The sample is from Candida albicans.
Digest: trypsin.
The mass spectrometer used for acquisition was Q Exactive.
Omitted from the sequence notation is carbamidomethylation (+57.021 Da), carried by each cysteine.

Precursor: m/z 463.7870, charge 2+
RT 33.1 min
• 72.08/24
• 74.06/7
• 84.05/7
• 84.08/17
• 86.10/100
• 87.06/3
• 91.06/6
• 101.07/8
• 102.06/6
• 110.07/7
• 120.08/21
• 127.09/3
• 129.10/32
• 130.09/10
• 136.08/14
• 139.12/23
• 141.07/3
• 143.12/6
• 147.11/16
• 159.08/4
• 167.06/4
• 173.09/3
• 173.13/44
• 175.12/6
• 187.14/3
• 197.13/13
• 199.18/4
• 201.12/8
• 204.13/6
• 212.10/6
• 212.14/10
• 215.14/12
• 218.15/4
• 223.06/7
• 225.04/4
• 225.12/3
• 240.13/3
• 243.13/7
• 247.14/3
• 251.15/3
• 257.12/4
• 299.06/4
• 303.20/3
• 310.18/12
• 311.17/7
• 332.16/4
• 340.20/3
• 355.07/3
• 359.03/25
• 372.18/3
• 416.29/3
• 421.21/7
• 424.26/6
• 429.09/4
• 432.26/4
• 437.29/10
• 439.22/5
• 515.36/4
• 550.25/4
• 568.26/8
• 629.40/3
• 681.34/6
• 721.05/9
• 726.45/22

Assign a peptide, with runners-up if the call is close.
  TVPNVLVGK (99%)

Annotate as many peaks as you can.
[(72.08, "imm(V)"), (74.06, "a1"), (84.08, "imm(K-NH3)"), (86.10, "imm(L/I)"), (87.06, "imm(N)"), (129.10, "y1-H2O"), (130.09, "y1-NH3"), (147.11, "y1"), (173.13, "a2"), (201.12, "b2"), (204.13, "y2"), (303.20, "y3"), (311.17, "internal VPN"), (416.29, "y4"), (424.26, "internal PNVL"), (515.36, "y5"), (629.40, "y6"), (726.45, "y7")]

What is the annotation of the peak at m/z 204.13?
m/z 204.13, ion y2, the last 2 residues (GK), charge 1+.

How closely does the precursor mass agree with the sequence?
Error in ppm: -0.2 (calculated m/z 463.7871).